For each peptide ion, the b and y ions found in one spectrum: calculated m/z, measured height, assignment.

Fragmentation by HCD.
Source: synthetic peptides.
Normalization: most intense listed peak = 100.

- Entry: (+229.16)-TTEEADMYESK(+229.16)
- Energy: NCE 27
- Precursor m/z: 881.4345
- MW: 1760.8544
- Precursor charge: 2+
[331.218, 33] (b1)
[376.276, 22] (y1)
[432.266, 16] (b2)
[463.308, 60] (y2)
[561.308, 29] (b3)
[592.350, 22] (y3)
[690.351, 32] (b4)
[755.414, 22] (y4)
[761.388, 18] (b5)
[876.415, 100] (b6)
[886.454, 84] (y5)
[1001.481, 18] (y6)
[1007.455, 18] (b7)
[1072.518, 24] (y7)
[1170.519, 10] (b8)
[1201.561, 13] (y8)
[1299.561, 17] (b9)
[1330.603, 5] (y9)
[1386.593, 3] (b10)
[1431.651, 14] (y10)

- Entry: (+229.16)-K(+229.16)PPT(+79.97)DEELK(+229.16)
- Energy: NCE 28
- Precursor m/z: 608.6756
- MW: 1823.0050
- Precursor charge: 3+
[294.218, 88] (b1^2)
[342.744, 16] (b2^2)
[376.276, 32] (y1)
[481.777, 29] (b4^2)
[489.360, 35] (y2)
[539.291, 100] (b5^2)
[587.428, 80] (b1)
[603.812, 33] (b6^2)
[618.402, 31] (y3)
[619.299, 70] (y8^2)
[668.333, 25] (b7^2)
[747.445, 89] (y4)
[862.472, 61] (y5)
[1237.591, 10] (y8)

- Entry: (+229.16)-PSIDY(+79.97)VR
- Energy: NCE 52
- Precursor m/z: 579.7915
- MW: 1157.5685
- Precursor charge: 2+
[175.119, 100] (y1)
[274.187, 11] (y2)
[414.255, 24] (b2)
[517.217, 26] (y3)
[527.339, 8] (b3)
[632.244, 6] (y4)
[642.366, 49] (b4)
[745.328, 3] (y5)

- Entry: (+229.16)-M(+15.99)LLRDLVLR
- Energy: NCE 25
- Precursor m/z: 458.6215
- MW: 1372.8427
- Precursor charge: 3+
[175.119, 86] (y1)
[288.203, 19] (y2)
[377.206, 8] (b1)
[380.241, 23] (b4^2)
[386.245, 5] (y6^2)
[387.271, 20] (y3)
[442.787, 7] (y7^2)
[490.290, 30] (b2)
[494.297, 17] (b6^2)
[499.329, 5] (y8^2)
[500.355, 50] (y4)
[543.831, 67] (b7^2)
[600.373, 100] (b8^2)
[603.374, 10] (b3)
[615.382, 48] (y5)

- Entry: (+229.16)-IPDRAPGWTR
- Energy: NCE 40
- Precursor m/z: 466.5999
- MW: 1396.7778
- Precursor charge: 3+
[175.119, 67] (y1)
[260.137, 3] (y4^2)
[276.167, 9] (y2)
[308.664, 18] (y5^2)
[343.254, 100] (b1)
[356.221, 32] (b4^2)
[391.740, 4] (b5^2)
[422.233, 43] (y7^2)
[462.246, 9] (y3)
[468.777, 17] (b7^2)
[479.746, 2] (y8^2)
[519.267, 41] (y4)
[528.273, 31] (y9^2)
[555.334, 39] (b3)
[561.817, 5] (b8^2)
[616.320, 83] (y5)
[687.357, 32] (y6)
[936.546, 3] (b7)
[1055.538, 1] (y9)

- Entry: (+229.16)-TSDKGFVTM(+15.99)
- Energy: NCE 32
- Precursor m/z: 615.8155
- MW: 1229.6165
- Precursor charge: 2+
[166.053, 51] (y1)
[267.101, 100] (y2)
[359.700, 2] (b5^2)
[366.169, 8] (y3)
[418.250, 3] (b2)
[433.234, 7] (b6^2)
[482.769, 8] (b7^2)
[533.293, 6] (b8^2)
[661.372, 15] (b4)
[718.393, 22] (b5)
[865.462, 89] (b6)
[964.530, 76] (b7)
[1065.578, 13] (b8)

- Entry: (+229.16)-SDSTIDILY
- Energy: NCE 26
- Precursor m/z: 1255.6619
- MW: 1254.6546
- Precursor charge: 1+
[317.202, 1] (b1)
[432.229, 14] (b2)
[519.261, 4] (b3)
[620.309, 12] (b4)
[733.393, 24] (b5)
[848.420, 100] (b6)
[961.504, 83] (b7)
[1074.588, 79] (b8)

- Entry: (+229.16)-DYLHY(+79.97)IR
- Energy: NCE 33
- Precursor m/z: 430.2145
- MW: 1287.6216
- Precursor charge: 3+
[175.119, 13] (y1)
[288.203, 17] (y2)
[334.649, 45] (y4^2)
[345.197, 100] (b1)
[379.705, 10] (b4^2)
[391.191, 5] (y5^2)
[501.220, 6] (b5^2)
[508.260, 59] (b2)
[531.233, 60] (y3)
[621.345, 47] (b3)
[668.292, 40] (y4)

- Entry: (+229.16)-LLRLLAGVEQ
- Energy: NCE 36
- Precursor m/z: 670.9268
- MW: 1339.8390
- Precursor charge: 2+
[147.076, 28] (y1)
[276.119, 7] (y2)
[343.254, 9] (b1)
[419.807, 9] (b5^2)
[432.209, 1] (y4)
[455.326, 10] (b6^2)
[456.338, 4] (b2)
[483.837, 26] (b7^2)
[503.246, 2] (y5)
[533.371, 32] (b8^2)
[597.892, 100] (b9^2)
[612.439, 4] (b3)
[725.523, 2] (b4)
[838.608, 5] (b5)
[885.515, 4] (y8)
[909.645, 6] (b6)
[966.666, 13] (b7)
[998.599, 10] (y9)
[1065.735, 14] (b8)
[1194.777, 15] (b9)

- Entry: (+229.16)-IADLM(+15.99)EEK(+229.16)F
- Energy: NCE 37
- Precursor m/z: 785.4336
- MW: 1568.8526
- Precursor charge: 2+
[343.254, 37] (b1)
[414.291, 17] (b2)
[523.344, 28] (y2)
[529.318, 100] (b3)
[642.402, 23] (b4)
[652.387, 23] (y3)
[702.894, 6] (b8^2)
[781.429, 19] (y4)
[789.438, 2] (b5)
[918.480, 4] (b6)
[928.465, 3] (y5)
[1041.549, 4] (y6)
[1047.523, 5] (b7)
[1227.613, 5] (y8)

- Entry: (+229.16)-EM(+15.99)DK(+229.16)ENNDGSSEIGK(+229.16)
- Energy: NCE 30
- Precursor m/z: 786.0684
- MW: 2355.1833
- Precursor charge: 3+
[359.213, 18] (b1)
[376.276, 23] (y1)
[433.297, 56] (y2)
[546.381, 33] (y3)
[554.291, 9] (b5^2)
[611.313, 7] (b6^2)
[621.275, 15] (b3)
[668.334, 6] (b7^2)
[675.424, 17] (y4)
[725.848, 54] (b8^2)
[762.456, 18] (y5)
[849.488, 14] (y6)
[868.465, 42] (y12^2)
[905.912, 13] (b12^2)
[906.509, 100] (y7)
[925.978, 10] (y13^2)
[962.454, 9] (b13^2)
[999.496, 9] (y14^2)
[1021.536, 15] (y8)
[1135.579, 10] (y9)
[1249.622, 12] (y10)
[1378.665, 5] (y11)
[1980.922, 5] (b14)